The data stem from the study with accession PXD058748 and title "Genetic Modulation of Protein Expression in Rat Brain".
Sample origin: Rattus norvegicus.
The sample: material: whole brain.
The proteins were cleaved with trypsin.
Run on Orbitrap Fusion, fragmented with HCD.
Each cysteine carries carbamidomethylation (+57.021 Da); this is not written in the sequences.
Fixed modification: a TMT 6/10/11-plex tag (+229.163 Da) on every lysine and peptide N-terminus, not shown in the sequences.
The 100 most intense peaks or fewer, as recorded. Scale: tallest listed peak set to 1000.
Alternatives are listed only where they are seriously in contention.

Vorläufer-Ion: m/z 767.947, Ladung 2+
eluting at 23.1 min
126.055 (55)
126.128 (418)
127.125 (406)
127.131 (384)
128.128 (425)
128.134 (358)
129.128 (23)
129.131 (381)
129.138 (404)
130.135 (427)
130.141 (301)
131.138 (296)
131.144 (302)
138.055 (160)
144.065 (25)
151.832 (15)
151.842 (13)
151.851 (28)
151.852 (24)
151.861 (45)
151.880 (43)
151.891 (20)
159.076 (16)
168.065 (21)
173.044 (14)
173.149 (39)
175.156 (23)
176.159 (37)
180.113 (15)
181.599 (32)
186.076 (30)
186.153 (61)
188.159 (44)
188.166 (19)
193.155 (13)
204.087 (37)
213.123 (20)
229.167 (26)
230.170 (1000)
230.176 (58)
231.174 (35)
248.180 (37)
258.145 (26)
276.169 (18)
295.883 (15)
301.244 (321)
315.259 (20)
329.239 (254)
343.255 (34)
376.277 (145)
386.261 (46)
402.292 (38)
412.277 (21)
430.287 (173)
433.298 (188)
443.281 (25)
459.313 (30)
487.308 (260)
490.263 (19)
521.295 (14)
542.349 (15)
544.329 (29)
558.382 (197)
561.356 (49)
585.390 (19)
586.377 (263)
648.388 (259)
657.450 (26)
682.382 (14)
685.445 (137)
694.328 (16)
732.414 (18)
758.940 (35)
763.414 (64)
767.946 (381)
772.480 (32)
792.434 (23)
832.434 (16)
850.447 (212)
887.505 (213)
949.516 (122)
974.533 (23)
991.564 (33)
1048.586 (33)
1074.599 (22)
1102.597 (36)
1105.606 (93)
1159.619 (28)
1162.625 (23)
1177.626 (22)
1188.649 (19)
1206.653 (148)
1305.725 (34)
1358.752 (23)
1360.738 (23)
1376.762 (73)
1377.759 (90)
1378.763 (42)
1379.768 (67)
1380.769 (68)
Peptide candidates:
1. VTGVVSDSQGK [99%]
Mods: only the fixed ones
Molecular formula: C60[13C]8H117N15[15N]2O22
Monoisotopic mass: 1533.8768 Da
Intensity explained: 84%
Protein: Oxysterol-binding protein (Osbp2, D3ZHG4)
Position in protein: 767-777
Taxon: Rattus norvegicus
Observed mass: 1533.879 Da
Stretches of unproven order: none
Marked peaks:
- 126.128: reporter
- 127.125: reporter
- 127.131: reporter
- 128.128: reporter
- 128.134: reporter
- 129.128: reporter
- 129.131: reporter
- 129.138: reporter
- 130.135: reporter
- 130.141: reporter
- 131.138: reporter
- 131.144: reporter
- 159.076: TG internal
- 230.170: whole tag
- 231.174: whole tag 13C
- 258.145: TGV internal
- 301.244: a1
- 329.239: b1
- 376.277: y1
- 402.292: a2
- 412.277: b2-H2O
- 430.287: b2
- 433.298: y2
- 459.313: a3
- 487.308: b3
- 544.329: y3-NH3
- 558.382: a4
- 561.356: y3
- 586.377: b4
- 648.388: y4
- 657.450: a5
- 685.445: b5
- 758.940: prec-H2O++
- 763.414: y5
- 767.946: prec++
- 772.480: b6
- 832.434: y6-H2O
- 850.447: y6
- 887.505: b7
- 949.516: y7
- 974.533: b8
- 1048.586: y8
- 1074.599: a9
- 1102.597: b9
- 1105.606: y9
- 1159.619: b10
- 1188.649: y10-H2O
- 1206.653: y10